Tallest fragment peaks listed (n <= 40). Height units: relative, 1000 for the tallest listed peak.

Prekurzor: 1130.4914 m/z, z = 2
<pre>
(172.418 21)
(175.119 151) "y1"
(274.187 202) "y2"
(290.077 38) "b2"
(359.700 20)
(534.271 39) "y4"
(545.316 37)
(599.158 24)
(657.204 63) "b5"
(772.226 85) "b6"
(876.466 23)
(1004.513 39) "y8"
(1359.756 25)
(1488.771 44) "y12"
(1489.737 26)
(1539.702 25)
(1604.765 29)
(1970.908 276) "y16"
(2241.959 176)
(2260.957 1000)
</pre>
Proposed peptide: C(+71.04)DMVDDEELLELVEMEVR with a sodium ion in place of a proton (+21.982 Da); the site is not settled, tentative
Measured neutral mass: 2258.968 Da

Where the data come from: Material from Bacillus subtilis subsp. subtilis str. 168 was analysed. Conditions of this sample: strain: 168. Protease: trypsin. Mass spectrometer: Q Exactive.